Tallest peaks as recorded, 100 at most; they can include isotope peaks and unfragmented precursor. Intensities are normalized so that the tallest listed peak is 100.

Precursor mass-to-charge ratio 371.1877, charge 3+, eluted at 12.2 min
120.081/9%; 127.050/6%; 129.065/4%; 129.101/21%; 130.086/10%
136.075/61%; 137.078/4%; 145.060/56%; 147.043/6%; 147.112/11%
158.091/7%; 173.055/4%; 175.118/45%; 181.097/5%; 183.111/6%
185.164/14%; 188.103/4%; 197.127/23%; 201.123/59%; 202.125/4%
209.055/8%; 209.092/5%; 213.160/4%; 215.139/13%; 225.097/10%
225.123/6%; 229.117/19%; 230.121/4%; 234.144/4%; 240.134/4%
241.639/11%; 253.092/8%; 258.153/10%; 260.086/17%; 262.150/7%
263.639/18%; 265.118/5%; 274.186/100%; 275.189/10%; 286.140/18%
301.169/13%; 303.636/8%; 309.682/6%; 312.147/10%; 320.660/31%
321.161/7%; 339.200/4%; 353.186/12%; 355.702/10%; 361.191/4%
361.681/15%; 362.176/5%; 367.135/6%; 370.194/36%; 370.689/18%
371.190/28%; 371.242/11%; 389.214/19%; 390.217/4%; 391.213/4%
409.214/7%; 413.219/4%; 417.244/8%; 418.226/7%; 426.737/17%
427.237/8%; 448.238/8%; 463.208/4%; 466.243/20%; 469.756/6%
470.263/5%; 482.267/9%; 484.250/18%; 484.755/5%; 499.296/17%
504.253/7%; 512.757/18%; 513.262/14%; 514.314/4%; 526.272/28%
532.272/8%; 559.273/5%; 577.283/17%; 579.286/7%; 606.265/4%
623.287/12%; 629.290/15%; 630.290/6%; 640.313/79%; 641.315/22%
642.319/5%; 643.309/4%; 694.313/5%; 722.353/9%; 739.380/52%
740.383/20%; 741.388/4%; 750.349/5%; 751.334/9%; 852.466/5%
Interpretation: SGDIVNHDVR
Certainty: 99%
Formula: C45H74N16O17
Theoretical neutral mass: 1110.5418 Da
Intensity explained: 59%
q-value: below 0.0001
Source protein: WD repeat-containing protein fzy-1 (fzy-1, Q09373)
Position in protein: 290-299
Protein's organism: Caenorhabditis elegans
Order taken from the database: none
Fragment ions:
- b2-H2O, 127.050
- b2, 145.060
- y1-NH3, 158.091
- internal GD, 173.055
- y1, 175.118
- internal IV-CO, 185.164
- internal DI-CO, 201.123
- internal DI-CO isotope, 202.125
- internal IV, 213.160
- internal HD-CO, 225.097
- internal DI, 229.117
- internal DI isotope, 230.121
- internal HD, 253.092
- b3, 260.086
- y4++, 263.639
- y2, 274.186
- y2 isotope, 275.189
- internal GDI, 286.140
- y5-NH3++, 312.147
- y5++, 320.660
- y5++ isotope, 321.161
- y6-H2O++, 361.191
- y6-NH3++, 361.681
- b7++, 362.176
- internal NHD, 367.135
- y3, 389.214
- y3 isotope, 390.217
- y7-NH3++, 418.226
- y7++, 426.737
- y7++ isotope, 427.237
- y8++, 484.250
- y8++ isotope, 484.755
- y9++, 512.757
- y9++ isotope, 513.262
- y4, 526.272
- y5-NH3, 623.287
- y5, 640.313
- y5 isotope, 641.315
- y5 2nd isotope, 642.319
- y6-NH3, 722.353
- y6, 739.380
- y6 isotope, 740.383
- y6 2nd isotope, 741.388
- y7, 852.466

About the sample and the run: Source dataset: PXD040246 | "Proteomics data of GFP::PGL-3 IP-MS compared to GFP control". The sample originates from Caenorhabditis elegans. Recorded for this sample: material: embryos; treatment: heat stress (26 °C); extract: GFP-Trap immunoprecipitation. The peptides come from proteins digested with trypsin. Spectra were recorded on Orbitrap Exploris 480 using HCD fragmentation.